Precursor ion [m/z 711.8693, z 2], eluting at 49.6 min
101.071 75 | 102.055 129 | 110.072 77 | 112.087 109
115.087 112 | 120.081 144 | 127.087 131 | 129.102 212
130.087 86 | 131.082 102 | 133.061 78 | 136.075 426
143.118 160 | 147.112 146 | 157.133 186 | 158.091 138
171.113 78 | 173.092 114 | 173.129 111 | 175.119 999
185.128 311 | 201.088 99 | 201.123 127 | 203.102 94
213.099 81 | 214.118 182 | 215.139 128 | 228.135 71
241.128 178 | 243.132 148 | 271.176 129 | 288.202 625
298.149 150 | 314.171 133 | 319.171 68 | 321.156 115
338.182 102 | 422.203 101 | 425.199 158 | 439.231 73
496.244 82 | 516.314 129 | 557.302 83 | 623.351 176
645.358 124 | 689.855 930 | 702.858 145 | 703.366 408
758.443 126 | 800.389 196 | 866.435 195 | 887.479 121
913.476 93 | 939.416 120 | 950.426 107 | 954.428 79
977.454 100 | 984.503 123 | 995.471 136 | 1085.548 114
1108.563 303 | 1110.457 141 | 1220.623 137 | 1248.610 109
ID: [Carbamidomethyl]-TRLENEIATYR
Chance of being right: 55%
Not ruled out: anything else (45%)
Marked peaks: [(175.12, "y1"), (338.18, "y2"), (439.23, "y3"), (623.35, "y5"), (866.44, "y7"), (995.47, "y8"), (1108.56, "y9"), (557.30, "b4"), (800.39, "b6"), (913.48, "b7"), (984.50, "b8"), (1085.55, "b9"), (1248.61, "b10"), (158.09, "y1-NH3"), (321.16, "y2-NH3"), (422.20, "y3-NH3"), (298.15, "b2-NH3"), (131.08, "a1"), (1220.62, "a10"), (702.86, "prec-H2O++"), (157.13, "int IA-CO"), (173.09, "int AT"), (185.13, "int IA"), (215.14, "int LE-CO"), (243.13, "int LE"), (314.17, "int EIA"), (102.06, "imm. E"), (112.09, "imm. R-NH3"), (136.08, "imm. Y")]

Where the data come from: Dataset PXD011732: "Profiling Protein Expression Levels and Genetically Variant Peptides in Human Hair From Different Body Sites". The biological material was derived from Homo sapiens. Peptides were generated by digestion with trypsin. The spectra come from Q Exactive, and fragmentation was by HCD.